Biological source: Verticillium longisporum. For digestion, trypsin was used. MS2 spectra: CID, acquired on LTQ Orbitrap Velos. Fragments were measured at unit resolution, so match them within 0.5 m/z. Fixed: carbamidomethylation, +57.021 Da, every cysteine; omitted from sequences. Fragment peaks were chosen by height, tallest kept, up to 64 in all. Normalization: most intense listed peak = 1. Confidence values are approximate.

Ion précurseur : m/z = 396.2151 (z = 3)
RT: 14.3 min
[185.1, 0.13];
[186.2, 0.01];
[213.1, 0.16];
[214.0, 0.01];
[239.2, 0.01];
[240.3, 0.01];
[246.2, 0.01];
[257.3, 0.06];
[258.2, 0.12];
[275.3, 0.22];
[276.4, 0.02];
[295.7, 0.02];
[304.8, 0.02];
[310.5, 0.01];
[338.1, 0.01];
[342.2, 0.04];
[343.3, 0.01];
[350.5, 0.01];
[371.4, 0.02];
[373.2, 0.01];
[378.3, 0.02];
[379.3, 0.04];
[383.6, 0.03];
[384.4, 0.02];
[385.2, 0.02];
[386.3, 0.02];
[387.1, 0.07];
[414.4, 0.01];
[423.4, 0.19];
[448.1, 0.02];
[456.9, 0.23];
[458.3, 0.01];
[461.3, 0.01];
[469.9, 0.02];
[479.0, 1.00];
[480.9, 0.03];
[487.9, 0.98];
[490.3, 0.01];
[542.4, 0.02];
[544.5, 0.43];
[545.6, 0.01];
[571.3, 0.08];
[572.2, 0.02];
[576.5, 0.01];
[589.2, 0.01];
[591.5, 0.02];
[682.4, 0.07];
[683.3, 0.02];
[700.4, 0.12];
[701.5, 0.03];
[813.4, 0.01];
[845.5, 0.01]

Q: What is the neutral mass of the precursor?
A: 1185.623 Da, from (m/z − 1.00728) × 3.

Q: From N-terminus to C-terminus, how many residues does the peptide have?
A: A total of 10 residues.

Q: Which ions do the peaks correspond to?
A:
y2	275.3
y7++	423.4
y8++	487.9
y9++	544.5
b2	213.1
b3	342.2
b8++	456.9
y2-H2O	257.3
y2-NH3	258.2
y8-H2O++	479.0
a2	185.1

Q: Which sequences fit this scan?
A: VIEPEKTDQK, very strong

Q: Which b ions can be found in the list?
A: b2, b3 and b8.

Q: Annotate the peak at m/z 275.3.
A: m/z 275.3 is assigned as y2, that is, the last 2 residues (QK), charge 1+.

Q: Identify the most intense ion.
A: The peak at m/z 479.0 belongs to y8-H2O++, i.e. the last 8 residues (EPEKTDQK), charge 2+ after loss of water.